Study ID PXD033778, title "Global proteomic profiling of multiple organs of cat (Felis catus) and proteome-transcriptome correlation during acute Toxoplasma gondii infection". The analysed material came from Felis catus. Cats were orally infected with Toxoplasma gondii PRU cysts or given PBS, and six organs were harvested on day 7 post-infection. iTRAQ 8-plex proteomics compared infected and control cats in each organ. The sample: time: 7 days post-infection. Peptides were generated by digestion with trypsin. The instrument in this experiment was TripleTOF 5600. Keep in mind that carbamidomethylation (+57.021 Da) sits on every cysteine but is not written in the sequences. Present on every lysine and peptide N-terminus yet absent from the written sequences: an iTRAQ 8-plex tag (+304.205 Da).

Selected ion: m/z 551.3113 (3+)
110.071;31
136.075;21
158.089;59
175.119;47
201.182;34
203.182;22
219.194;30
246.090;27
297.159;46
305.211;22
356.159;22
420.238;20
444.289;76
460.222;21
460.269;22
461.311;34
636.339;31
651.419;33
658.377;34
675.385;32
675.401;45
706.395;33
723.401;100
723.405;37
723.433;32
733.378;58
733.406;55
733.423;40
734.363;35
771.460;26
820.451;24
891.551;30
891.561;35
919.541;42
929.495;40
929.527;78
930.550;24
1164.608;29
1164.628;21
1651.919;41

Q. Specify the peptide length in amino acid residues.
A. Residue count: 11.

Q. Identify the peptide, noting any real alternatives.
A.
  RFDPVPAQYVR: 0.99

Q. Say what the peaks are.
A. {"y8+": 929.53, "y6+": 733.41, "y1+": 175.12, "b5+": 919.54, "p+": 1651.92, "b3+": 723.41, "b1+": 461.31, "b3-NH3+": 706.40, "y5+": 636.34, "b4+": 820.45, "cleaved tag": 305.21, "b5++": 460.27, "immonium Y": 136.08, "int(PAQY)": 460.22}